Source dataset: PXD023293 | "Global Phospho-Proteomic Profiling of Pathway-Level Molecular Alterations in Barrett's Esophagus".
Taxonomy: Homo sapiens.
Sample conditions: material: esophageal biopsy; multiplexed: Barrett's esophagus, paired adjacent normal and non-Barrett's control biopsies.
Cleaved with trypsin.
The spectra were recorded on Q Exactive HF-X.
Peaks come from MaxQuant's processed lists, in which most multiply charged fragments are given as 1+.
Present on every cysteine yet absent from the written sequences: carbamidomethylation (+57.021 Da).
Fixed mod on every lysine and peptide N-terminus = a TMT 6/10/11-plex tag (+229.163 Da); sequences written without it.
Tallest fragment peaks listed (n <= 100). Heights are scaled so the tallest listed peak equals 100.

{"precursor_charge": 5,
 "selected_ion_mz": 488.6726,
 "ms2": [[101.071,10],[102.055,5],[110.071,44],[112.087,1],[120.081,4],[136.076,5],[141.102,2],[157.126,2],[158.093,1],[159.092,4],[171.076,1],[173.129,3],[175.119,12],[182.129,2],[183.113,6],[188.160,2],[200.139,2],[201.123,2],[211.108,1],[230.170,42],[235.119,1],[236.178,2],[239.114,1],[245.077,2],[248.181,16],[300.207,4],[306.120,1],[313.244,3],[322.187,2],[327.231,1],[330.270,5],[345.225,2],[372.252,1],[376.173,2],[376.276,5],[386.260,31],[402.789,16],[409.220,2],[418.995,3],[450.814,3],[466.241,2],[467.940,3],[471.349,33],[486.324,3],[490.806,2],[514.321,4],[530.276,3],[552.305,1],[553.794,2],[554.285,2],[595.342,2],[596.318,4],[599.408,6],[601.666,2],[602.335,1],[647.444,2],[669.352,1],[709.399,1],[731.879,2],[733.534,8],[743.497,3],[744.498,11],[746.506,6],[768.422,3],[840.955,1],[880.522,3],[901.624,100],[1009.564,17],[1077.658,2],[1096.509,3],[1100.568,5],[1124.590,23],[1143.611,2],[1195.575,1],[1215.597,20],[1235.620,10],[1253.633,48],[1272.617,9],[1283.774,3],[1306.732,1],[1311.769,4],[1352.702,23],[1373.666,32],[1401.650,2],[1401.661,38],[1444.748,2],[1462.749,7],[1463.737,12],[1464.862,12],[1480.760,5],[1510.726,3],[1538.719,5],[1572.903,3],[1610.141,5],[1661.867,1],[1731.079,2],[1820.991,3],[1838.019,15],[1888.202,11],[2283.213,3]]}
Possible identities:
- AGGDRVWEDGEHPAKK (prob. 0.99)
PTMs: only the fixed ones
Molecular formula: C99[13C]12H174N27[15N]3O31
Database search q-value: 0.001
Protein match: Pseudouridylate synthase 1 homolog (PUS1, Q9Y606)
Protein positions: 53-68
Species: Homo sapiens
Observed mass: 2438.327 Da
Matched peaks: y1 376.28, y2 733.53, y3++ 402.79, y4 901.62, y10+++ 552.31, b4 530.28, b8 1100.57, b9 1215.60, b10 1272.62, b11 1401.66, b12 1538.72, b5-NH3 669.35, b6-NH3 768.42, a11 1373.67, a12 1510.73, E immonium 102.06, H immonium 110.07, R-NH3 immonium 112.09, W immonium 159.09, intact tag 230.17